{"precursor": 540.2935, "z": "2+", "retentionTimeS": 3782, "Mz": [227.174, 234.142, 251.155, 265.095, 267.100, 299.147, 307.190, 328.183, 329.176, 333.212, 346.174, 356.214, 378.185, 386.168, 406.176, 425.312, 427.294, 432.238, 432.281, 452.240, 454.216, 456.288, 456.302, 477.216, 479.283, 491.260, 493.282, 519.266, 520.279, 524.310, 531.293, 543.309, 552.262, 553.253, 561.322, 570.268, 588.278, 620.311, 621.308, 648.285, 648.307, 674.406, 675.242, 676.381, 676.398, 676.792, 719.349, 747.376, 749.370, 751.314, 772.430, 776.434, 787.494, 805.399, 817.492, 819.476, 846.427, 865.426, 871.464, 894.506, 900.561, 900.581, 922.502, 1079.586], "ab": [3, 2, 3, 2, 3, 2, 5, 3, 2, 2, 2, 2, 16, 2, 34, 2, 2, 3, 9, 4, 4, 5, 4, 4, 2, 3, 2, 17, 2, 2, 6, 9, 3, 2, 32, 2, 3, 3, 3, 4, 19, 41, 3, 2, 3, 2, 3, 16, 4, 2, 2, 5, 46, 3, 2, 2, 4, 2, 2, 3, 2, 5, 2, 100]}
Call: EQNLYVVSK (confidence 0.40); or other (confidence 0.60)
Explained peaks:
y(2) 234.14
y(3) 333.21
y(4) 432.28
p-H2O^2 531.29
b(5) 648.31
b(6) 747.38
b(7) 846.43

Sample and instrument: This one is from Chryseobacterium nematophagum. Sample details: material: culture supernatant (secreted proteins); genotype: wild type; time: overnight culture; extract: TCA precipitation. Protease: trypsin. Data acquired on timsTOF HT.